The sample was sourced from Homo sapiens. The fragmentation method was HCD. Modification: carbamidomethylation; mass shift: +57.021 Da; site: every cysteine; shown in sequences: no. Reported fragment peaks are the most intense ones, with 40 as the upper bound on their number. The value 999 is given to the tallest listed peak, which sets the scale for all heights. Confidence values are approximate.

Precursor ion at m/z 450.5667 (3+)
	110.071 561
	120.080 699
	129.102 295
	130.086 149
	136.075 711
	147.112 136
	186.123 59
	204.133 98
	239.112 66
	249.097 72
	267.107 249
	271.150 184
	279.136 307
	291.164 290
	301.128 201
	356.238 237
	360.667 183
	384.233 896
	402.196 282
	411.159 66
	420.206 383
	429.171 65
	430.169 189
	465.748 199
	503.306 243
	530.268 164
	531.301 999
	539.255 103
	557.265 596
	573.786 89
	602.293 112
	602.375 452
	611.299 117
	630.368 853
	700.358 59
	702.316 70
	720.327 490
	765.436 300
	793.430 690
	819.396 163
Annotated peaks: 110.071 is immonium H | 120.080 is immonium F | 129.102 is y1-H2O | 130.086 is y1-NH3 | 136.075 is immonium Y | 147.112 is y1 | 186.123 is y2-H2O | 204.133 is y2 | 239.112 is HE-CO internal | 249.097 is HE-H2O internal | 267.107 is HE internal | 271.150 is b2 | 279.136 is y5^2 | 291.164 is y3 | 301.128 is YH internal | 356.238 is a3 | 360.667 is y6^2 | 384.233 is b3 | 402.196 is y4-H2O | 411.159 is HESG internal | 420.206 is y4 | 430.169 is YHE internal | 465.748 is b7^2 | 503.306 is a4 | 530.268 is b8^2 | 531.301 is b4 | 539.255 is y5-H2O | 557.265 is y5 | 573.786 is b9^2 | 602.293 is b10^2 | 602.375 is a5 | 630.368 is b5 | 702.316 is y6-H2O | 720.327 is y6 | 765.436 is a6 | 793.430 is b6 | 819.396 is y7
Rank 1: RNLFVYHESGK
Confidence in the match: 0.99
Modifications: none
Theoretical neutral mass: 1348.6888 Da
Mass error: -7.8 ppm
Intensity explained: 98%
Backbone bonds with an ion: 9 of 10
Taxon: Homo sapiens
Residues the ladder does not order: R1-N2